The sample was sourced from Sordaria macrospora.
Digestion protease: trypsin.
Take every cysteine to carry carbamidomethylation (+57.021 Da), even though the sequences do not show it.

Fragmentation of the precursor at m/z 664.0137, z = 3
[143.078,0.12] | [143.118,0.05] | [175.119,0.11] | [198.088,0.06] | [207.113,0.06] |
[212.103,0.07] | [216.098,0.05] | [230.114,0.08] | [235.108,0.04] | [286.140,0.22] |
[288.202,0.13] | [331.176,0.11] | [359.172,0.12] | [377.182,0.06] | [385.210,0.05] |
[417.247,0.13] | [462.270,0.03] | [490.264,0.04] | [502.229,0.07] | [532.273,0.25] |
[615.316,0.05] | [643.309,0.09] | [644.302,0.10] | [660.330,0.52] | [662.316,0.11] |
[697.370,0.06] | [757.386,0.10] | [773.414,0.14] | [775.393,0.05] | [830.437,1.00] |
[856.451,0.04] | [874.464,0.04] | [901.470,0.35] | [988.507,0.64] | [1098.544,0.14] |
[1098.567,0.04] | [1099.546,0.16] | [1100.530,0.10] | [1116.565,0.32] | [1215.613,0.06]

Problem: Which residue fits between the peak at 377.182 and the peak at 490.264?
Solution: The separation is 113.082, consistent with leucine or isoleucine (L/I) at residue mass 113.084.

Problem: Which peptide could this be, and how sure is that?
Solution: AASFIGDLVQSAGLQDELR
Reliability: confident, 99%
Alternative assignments: none in contention

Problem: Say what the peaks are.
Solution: 175.119: y1, 198.088: int. QS-H2O, 207.113: int. SF-CO, 212.103: b3-H2O, 216.098: int. QS, 230.114: b3, 235.108: int. SF, 286.140: int. IGD, 288.202: y2, 359.172: b4-H2O, 377.182: b4, 385.210: int. GDLV, 417.247: y3, 462.270: a5, 490.264: b5, 532.273: y4, 643.309: y5-NH3, 644.302: b7-H2O, 660.330: y5, 662.316: b7, 757.386: b8-H2O, 773.414: y6, 775.393: b8, 830.437: y7, 856.451: b9-H2O, 874.464: b9, 901.470: y8, 988.507: y9, 1098.544: y10-H2O, 1099.546: y10-NH3, 1116.565: y10

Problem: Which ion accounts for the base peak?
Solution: The ion at m/z 830.437 is y7, corresponding to the last 7 residues (GLQDELR), charge 1+.

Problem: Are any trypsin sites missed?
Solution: The peptide contains none.

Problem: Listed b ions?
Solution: b3, b4, b5, b7, b8 and b9.

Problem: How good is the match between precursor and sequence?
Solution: By calculation the m/z is 664.0128, which means an error of +1.3 ppm.